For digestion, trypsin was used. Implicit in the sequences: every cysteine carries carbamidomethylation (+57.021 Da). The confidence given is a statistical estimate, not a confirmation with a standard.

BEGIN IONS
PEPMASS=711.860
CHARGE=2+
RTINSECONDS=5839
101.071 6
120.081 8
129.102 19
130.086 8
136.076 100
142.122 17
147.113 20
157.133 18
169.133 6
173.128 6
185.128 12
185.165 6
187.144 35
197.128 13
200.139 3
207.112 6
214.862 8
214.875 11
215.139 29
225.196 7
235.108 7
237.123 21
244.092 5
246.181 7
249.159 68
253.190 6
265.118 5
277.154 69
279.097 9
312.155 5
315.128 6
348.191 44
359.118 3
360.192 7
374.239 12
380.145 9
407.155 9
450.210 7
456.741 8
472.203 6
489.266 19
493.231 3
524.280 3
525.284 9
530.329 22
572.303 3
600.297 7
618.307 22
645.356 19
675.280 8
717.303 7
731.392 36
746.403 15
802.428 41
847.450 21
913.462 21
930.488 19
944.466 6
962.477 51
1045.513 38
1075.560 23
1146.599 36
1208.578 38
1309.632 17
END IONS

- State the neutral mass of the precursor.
  The m/z less the proton mass (1.00728), all multiplied by 2, is 1421.705 Da.

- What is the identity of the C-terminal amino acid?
  Lysine, written K.

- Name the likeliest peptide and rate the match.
  LTYDQALEDNIK (confident)

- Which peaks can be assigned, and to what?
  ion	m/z
y1	147.113
y3	374.239
y4	489.266
y5	618.307
y6	731.392
y7	802.428
y8	930.488
y9	1045.513
y10	1208.578
y11	1309.632
b2	215.139
b4	493.231
y1-H2O	129.102
y1-NH3	130.086
y5-H2O	600.297
y8-NH3	913.462
y8-H2O 2+	456.741
b2-H2O	197.128
b3-H2O	360.192
a2	187.144
internal-AL-CO	157.133
internal-AL	185.128
internal-TY-CO	237.123
internal-DQ	244.092
internal-TY	265.118
internal-YD	279.097
internal-DQA	315.128
internal-EDN	359.118
internal-TYD	380.145
internal-YDQ	407.155
internal-LEDN	472.203
imm. Q	101.071
imm. Y	136.076

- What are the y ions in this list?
  y1, y3, y4, y5, y6, y7, y8, y9, y10 and y11.

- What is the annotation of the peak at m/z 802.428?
  The m/z 802.428 peak is y7, meaning the last 7 residues (ALEDNIK), charge 1+.

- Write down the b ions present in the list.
  b2 and b4.